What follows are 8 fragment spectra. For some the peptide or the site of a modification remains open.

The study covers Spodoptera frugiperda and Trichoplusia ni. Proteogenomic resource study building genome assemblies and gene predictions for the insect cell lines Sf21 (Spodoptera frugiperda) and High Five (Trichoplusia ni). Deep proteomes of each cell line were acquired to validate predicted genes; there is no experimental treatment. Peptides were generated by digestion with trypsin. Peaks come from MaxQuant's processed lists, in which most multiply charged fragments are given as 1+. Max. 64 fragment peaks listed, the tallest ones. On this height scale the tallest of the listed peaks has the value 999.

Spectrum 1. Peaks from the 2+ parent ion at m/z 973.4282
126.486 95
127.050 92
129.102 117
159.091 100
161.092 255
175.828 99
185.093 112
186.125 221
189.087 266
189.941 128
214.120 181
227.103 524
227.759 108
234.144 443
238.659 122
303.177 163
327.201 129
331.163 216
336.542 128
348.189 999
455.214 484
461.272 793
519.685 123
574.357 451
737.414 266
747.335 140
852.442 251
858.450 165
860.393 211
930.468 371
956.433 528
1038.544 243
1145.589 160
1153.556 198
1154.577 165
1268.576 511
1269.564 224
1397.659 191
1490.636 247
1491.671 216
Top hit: TSSDGTQDDWDYLLNSK as its M+1 isotope (confidence 99%)
Chemical formula: C82H121N21O34 | Matched intensity: 49% | Protein match: Anaphase-promoting complex subunit 1 (LOC113503926, A0A7E5WM81) | Position in protein: 817-833
Ions assigned: y1-H2O = 129.102, imm W = 159.091, a2 = 161.092, b2 = 189.087, y2 = 234.144, y3-NH3 = 331.163, y3 = 348.189, y4 = 461.272, y5 = 574.357, y6 = 737.414, y7 = 852.442, y8 = 1038.544, y9 = 1153.556, y10 = 1268.576

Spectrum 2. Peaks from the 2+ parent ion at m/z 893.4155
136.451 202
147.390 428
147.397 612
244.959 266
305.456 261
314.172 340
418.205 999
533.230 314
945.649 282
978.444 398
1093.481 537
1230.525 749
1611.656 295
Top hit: EALELHDTGSSIN(+0.98)NER (confidence 90%)
Chemical formula: C72H116N22O31 | Matched intensity: 59%
Ions assigned: b3 = 314.172, y3 = 418.205, y4 = 533.230, y9 = 978.444, y10 = 1093.481, y11 = 1230.525

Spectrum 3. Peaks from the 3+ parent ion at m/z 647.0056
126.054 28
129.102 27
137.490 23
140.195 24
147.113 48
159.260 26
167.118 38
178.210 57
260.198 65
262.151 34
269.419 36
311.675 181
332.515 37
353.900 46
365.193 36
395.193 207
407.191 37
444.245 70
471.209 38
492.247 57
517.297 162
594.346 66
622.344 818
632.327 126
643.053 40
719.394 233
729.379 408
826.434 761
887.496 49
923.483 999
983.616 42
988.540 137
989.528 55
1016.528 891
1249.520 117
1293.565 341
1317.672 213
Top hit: RLHSQPPAEPPPN(+0.98)GAEIK (confidence 98%)
Chemical formula: C85H135N25O27 | Matched intensity: 84% | Protein match: RalBP1-associated Eps domain-containing protein 1 (LOC113508968, A0A7E5X5G3) | Position in protein: 505-522
Ions assigned: y1-H2O = 129.102, y1 = 147.113, y2 = 260.198, b5++ = 311.675, y7++ = 365.193, internal PPAE = 395.193, internal PPPN(+0.98) = 407.191, b8++ = 444.245, internal PPAEP = 492.247, y5 = 517.297, a5 = 594.346, b5 = 622.344, y6 = 632.327, b6 = 719.394, y7 = 729.379, y8 = 826.434, y9 = 923.483, a9 = 988.540, b9 = 1016.528, y13 = 1317.672

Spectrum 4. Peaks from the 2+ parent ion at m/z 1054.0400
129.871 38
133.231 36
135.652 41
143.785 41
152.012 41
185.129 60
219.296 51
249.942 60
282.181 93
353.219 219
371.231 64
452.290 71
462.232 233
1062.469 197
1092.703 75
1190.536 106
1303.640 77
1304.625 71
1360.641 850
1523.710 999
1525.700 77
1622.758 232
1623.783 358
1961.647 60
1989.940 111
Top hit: LAISVVYGLQNEELDTEGR as its M+1 isotope (confidence 90%)
Chemical formula: C91H148N24O33 | Matched intensity: 64% | Protein match: DNA-(apurinic or apyrimidinic site) endonuclease (LOC113508536, A0A7E5X477) | Position in protein: 434-452
Ions assigned: b2 = 185.129, internal AISV = 371.231, y4 = 462.232, y9 = 1062.469, y10 = 1190.536, y12 = 1360.641, y13 = 1523.710, y14 = 1622.758

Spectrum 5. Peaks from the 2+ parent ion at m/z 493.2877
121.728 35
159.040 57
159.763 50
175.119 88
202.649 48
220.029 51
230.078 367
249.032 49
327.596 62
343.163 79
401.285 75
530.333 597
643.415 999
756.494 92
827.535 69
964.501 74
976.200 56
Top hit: (+43.01)-DALLELLR (confidence 90%)
Chemical formula: C43H76N12O14 | Matched intensity: 85%
Ions assigned: b1 = 159.040, y1 = 175.119, b2 = 230.078, b3 = 343.163, y3 = 401.285, y4 = 530.333, y5 = 643.415, y6 = 756.494, y7 = 827.535

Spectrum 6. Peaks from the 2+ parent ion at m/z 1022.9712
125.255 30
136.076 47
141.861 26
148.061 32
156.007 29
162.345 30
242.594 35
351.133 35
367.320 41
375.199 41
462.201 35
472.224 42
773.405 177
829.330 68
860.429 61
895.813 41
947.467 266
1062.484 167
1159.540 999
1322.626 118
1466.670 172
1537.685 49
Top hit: VGTYSAGSYPN(+0.98)SSPSEELAK (confidence 90%)
Chemical formula: C88H133N21O35 | Matched intensity: 81% | Protein match: Tudor domain-containing protein 7 (LOC113496904, A0A7E5VUS5) | Position in protein: 309-328
Ions assigned: imm Y = 136.076, y7 = 773.405, y8 = 860.429, y9 = 947.467, y10 = 1062.484, y11 = 1159.540, y12 = 1322.626, y14 = 1466.670, y15 = 1537.685

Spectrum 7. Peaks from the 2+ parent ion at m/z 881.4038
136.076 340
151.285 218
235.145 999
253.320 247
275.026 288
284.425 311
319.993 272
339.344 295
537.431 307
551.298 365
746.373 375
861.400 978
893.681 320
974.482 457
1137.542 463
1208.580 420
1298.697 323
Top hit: VYSGM(+15.99)AYLN(+0.98)DQNIEK (confidence 80%); else VYSGM(+15.99)AYLNDQN(+0.98)IEK (confidence 5%)
Localization is not certain.
Protein match: Thioredoxin domain-containing protein 5 homolog (LOC113496860, A0A7E5VUL8) | Position in protein: 147-161
Ions assigned (top candidate): imm Y = 136.076, a2 = 235.145, y6 = 746.373, y7 = 861.400, y8 = 974.482, y9 = 1137.542, y10 = 1208.580

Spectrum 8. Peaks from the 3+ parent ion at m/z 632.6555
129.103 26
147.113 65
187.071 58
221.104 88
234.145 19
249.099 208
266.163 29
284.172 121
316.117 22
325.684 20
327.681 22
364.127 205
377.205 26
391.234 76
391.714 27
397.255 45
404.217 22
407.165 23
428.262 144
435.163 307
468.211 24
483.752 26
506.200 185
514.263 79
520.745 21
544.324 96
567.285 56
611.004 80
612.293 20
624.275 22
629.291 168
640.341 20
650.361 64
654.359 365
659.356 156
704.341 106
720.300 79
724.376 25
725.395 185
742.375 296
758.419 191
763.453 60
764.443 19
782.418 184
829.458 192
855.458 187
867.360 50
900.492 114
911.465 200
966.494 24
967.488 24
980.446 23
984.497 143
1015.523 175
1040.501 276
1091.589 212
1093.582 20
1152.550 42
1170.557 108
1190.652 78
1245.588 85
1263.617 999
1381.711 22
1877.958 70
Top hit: RALSPEAGEEIIDHTEK as its M+1 isotope (confidence 99%)
Chemical formula: C80H131N23O30 | Matched intensity: 38% | Protein match: Importin subunit alpha (LOC113498599, A0A7E5W2I6) | Position in protein: 45-61
Ions assigned: y1-H2O = 129.103, y1 = 147.113, internal GEE = 316.117, b6++ = 327.681, y3 = 377.205, b8++ = 391.714, b4 = 428.262, y8-H2O++ = 483.752, y4 = 514.263, y11-H2O++ = 612.293, y5 = 629.291, b6 = 654.359, b7 = 725.395, y6 = 742.375, b8 = 782.418, y7 = 855.458, b9 = 911.465, y8-H2O = 966.494, y8-NH3 = 967.488, y8 = 984.497, b10 = 1040.501, y10-H2O = 1152.550, y10 = 1170.557, b13 = 1381.711